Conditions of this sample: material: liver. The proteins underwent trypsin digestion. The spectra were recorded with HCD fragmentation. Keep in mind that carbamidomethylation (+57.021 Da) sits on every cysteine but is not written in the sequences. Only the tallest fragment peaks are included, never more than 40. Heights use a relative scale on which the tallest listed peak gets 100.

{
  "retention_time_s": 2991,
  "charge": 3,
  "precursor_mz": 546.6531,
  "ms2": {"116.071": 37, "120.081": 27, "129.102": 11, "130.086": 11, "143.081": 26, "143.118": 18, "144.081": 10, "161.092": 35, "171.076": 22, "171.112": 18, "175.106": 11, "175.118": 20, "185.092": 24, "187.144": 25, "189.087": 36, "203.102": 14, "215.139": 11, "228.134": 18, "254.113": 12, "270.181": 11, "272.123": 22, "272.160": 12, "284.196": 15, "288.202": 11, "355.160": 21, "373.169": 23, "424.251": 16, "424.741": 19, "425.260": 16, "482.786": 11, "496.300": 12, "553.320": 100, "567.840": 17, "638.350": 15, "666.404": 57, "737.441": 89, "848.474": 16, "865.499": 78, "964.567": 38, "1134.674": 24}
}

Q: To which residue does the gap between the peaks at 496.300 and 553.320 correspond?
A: The spacing of 57.020 matches glycine (G), whose residue mass is 57.021.

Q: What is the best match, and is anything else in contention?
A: STTTIGLVQALGAHLR
Confidence in the match: 90%
Other contenders: none close

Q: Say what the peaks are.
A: y1 (175.118); y2 (288.202); y3 (425.260); y4 (496.300); y5 (553.320); y6 (666.404); y7 (737.441); y8 (865.499); y9 (964.567); y9++ (482.786); y11 (1134.674); y11++ (567.840); b2 (189.087); y8-NH3 (848.474); y8-NH3++ (424.741); b2-H2O (171.076); b3-H2O (272.123); b4-H2O (373.169); a2 (161.092); int IG-CO (143.118); int IG (171.112); int TT-CO (175.106); int TT-H2O (185.092); int TI-CO (187.144); int TT (203.102); int TI (215.139); int VQ (228.134); int GLV (270.181); int TIG (272.160); int IGL (284.196)